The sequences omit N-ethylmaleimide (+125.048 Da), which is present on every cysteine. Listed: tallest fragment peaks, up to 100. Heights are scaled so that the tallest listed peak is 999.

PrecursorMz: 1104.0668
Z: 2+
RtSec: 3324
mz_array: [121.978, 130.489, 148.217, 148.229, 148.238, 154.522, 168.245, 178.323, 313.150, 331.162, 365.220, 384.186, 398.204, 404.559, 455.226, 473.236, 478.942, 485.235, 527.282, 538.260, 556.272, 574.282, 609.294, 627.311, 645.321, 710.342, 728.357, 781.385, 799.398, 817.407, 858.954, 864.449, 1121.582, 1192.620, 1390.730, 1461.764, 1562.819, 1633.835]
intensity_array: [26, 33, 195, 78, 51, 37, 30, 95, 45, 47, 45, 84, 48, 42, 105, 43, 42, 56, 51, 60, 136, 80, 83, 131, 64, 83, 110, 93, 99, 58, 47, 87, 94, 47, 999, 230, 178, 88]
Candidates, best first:
- SATAAATATAPTASAVGAQATAFAK (fairly high)
Chemical formula: C94H155N27O34 | Monoisotopic mass: 2206.1230 Da | Mass error: -1.8 ppm | Bond coverage: 10 of 24 | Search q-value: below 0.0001 | Protein: Mitochondrial import inner membrane translocase subunit TIM23 (FGENESH: predicted gene_1.719, A0A0K3C7Q2) | Position in protein: 134-158 | Protein's organism: Rhodotorula toruloides | Neutral mass: 2206.119 Da | Termini: one end was not made by the enzyme
Annotation:
313.150 → b4-H2O
331.162 → b4
365.220 → y3
384.186 → b5-H2O
455.226 → b6-H2O
473.236 → b6
527.282 → PTASAV internal
556.272 → b7-H2O
574.282 → b7
627.311 → b8-H2O
645.321 → b8
728.357 → b9-H2O
799.398 → b10-H2O
817.407 → b10
858.954 → y19-H2O(2+)
864.449 → y9
1121.582 → y12
1192.620 → y13
1390.730 → y15
1461.764 → y16
1562.819 → y17
1633.835 → y18

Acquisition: The study's record names Yarrowia lipolytica and Rhodotorula toruloides. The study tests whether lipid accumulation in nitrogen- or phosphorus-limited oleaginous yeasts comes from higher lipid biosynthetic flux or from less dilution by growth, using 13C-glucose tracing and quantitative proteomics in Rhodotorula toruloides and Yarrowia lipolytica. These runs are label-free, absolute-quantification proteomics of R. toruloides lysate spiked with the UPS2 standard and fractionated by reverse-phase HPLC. Sample conditions: strain: IFO0880; material: cells; method: label-free data-dependent acquisition, Orbitrap Fusion Lumos. The peptides result from digestion with trypsin. The fragments were produced by HCD.